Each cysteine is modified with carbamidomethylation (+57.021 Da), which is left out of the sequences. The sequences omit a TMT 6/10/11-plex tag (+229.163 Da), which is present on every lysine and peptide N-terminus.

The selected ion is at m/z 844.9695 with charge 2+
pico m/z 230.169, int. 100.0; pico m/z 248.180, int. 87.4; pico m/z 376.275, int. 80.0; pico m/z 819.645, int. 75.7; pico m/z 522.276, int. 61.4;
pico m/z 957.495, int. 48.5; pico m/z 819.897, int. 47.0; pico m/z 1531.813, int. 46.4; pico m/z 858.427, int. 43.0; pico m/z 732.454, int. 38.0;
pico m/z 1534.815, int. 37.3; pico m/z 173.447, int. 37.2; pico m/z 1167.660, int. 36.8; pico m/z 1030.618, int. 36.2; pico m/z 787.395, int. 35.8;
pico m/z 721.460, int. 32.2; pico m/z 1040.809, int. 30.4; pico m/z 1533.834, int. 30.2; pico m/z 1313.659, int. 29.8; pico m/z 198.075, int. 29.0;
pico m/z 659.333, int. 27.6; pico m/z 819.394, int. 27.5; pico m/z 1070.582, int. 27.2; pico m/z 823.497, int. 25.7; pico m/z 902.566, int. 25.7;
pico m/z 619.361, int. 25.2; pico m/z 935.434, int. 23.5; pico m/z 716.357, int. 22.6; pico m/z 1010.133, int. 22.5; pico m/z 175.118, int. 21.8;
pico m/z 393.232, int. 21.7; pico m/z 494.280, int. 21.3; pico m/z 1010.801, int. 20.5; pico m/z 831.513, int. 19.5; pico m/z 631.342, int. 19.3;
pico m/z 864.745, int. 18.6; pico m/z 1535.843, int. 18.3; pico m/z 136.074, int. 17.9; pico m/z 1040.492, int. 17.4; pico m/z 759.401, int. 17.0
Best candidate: YEHGAAVIQDK
P(correct): 0.99
Runners-up: n/a
Modified residues: only the fixed ones
Monoisotopic mass: 1687.9299 Da
Mass error: -3.2 ppm
Backbone bonds with an ion: 9 of 10
Neutral mass: 1687.924 Da
Peak labels: {"136.07": "Y immonium", "230.17": "whole tag", "376.28": "y(1)", "393.23": "b(1)", "494.28": "a(2)", "522.28": "b(2)", "619.36": "y(3)", "631.34": "a(3)", "659.33": "b(3)", "716.36": "b(4)", "732.45": "y(4)", "759.40": "a(5)", "787.40": "b(5)", "831.51": "y(5)", "858.43": "b(6)", "957.50": "b(7)", "1030.62": "y(8)", "1070.58": "b(8)", "1167.66": "y(9)", "1313.66": "b(10)"}

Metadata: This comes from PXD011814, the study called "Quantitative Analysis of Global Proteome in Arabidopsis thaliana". The sample was taken from Arabidopsis thaliana. Sample details: material: seedling. The peptides result from digestion with trypsin. Peptides were fragmented with HCD and the spectra were recorded on Q Exactive.